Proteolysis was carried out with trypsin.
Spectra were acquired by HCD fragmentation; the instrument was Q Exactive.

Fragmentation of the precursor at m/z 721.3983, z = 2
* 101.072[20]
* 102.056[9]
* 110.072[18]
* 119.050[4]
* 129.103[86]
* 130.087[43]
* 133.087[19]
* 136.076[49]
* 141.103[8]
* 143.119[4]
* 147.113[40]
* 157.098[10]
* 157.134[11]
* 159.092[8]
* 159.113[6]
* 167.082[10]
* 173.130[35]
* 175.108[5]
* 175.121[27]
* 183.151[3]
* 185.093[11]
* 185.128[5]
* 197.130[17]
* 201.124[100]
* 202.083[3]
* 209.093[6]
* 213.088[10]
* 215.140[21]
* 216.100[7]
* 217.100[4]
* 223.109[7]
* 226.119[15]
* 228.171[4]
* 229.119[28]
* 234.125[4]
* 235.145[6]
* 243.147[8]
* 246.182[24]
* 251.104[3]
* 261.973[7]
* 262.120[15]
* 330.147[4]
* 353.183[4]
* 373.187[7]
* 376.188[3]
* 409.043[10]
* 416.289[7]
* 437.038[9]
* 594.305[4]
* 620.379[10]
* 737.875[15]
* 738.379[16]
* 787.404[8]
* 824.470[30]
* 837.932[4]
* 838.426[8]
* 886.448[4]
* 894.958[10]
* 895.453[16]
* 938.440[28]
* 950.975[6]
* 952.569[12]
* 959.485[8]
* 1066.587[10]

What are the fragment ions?
129.103: y1-H2O+, 130.087: y1-NH3+, 147.113: y1+, 201.124: a2+, 228.171: y2-H2O+, 229.119: b2+, 246.182: y2+, 262.120: int. GFG, 376.188: b3+, 416.289: y4+, 620.379: y6+, 824.470: y8+, 952.569: y9+

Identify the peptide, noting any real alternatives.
{"DIFNKGFGFGLVK": "confident, 99%"}

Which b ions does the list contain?
b2 and b3.

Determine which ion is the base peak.
You are looking at a2+ at m/z 201.124, which corresponds to the first 2 residues (DI), charge 1+, minus CO.

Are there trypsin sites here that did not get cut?
1 skipped, after K5.

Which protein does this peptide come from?
Non-selective voltage-gated ion channel VDAC2 (VDAC2, P45880), residues 27 to 39.